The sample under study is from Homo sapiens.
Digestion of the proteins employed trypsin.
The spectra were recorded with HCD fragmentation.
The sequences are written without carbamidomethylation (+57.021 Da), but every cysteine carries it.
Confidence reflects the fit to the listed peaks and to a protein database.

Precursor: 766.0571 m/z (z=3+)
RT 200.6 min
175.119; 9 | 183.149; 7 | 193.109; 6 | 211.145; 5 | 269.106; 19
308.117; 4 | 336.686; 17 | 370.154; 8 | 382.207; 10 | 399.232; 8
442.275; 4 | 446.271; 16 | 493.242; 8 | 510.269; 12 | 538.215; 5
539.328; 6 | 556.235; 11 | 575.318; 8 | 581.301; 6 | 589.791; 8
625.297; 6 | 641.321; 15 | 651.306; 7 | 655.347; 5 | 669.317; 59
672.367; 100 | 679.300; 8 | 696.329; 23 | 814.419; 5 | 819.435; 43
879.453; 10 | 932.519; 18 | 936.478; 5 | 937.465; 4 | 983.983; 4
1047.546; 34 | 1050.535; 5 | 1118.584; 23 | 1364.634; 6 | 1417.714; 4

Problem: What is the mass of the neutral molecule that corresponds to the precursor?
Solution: (m/z − 1.00728) × 3 = 2295.149 Da.

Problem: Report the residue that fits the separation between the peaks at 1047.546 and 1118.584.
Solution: Gap: 71.038 | Match: alanine (A) | Residue mass: 71.037

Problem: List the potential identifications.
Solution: HMTWIPLGNQADLFPEGTIR
Confidence in the match: very high, 99%
Next best: none

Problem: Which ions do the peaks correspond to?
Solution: y6 (672.367) | b5 (669.317) | y7 (819.435) | y9 (1047.546) | y10 (1118.584) | b2 (269.106) | y8 (932.519) | y6²⁺ (336.686) | y4 (446.271) | a5 (641.321) | internal PLGNQ (510.269) | b4 (556.235) | internal PLGN (382.207) | b7 (879.453) | y1 (175.119) | b3 (370.154) | y5 (575.318) | b10²⁺ (589.791) | b5-H2O (651.306) | internal IP-CO (183.149) | b12 (1364.634) | internal PLGNQA (581.301) | internal IP (211.145) | y15²⁺ (814.419) | b8 (936.478) | y13 (1417.714)

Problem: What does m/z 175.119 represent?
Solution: mz=175.119; ion=y1; description=the last residue (R), charge 1+

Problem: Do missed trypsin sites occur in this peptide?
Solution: No missed cleavages.

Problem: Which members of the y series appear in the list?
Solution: y1, y4, y5, y6, y7, y8, y9, y10, y13 and y15.